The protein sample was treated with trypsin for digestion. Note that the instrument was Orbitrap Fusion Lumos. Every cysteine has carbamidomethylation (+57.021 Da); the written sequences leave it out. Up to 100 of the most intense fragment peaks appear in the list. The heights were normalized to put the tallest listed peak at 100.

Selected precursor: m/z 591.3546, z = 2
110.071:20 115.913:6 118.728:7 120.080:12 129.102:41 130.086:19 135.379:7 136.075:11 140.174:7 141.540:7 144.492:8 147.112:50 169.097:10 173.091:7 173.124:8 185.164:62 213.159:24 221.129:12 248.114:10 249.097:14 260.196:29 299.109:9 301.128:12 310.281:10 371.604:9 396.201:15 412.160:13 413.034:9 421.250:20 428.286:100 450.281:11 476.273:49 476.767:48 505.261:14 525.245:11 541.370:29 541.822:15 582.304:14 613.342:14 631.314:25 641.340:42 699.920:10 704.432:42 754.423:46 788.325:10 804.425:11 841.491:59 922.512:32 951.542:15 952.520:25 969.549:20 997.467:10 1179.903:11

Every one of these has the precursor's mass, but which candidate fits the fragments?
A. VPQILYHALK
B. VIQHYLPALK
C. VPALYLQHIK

Answer: B
Matched b and y ions: 4 for A, 13 for B and 4 for C.

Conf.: 99%
Peaks accounted for:
* 110.071 = imm H
* 129.102 = y1-H2O
* 130.086 = y1-NH3
* 136.075 = imm Y
* 147.112 = y1
* 169.097 = PA internal
* 185.164 = a2
* 213.159 = b2
* 260.196 = y2
* 301.128 = HY internal
* 421.250 = y7 2+
* 428.286 = y4
* 476.767 = y8-NH3 2+
* 541.370 = y5
* 541.822 = y9 2+
* 613.342 = a5
* 641.340 = b5
* 704.432 = y6
* 754.423 = b6
* 841.491 = y7
* 922.512 = b8
* 952.520 = y8-NH3
* 969.549 = y8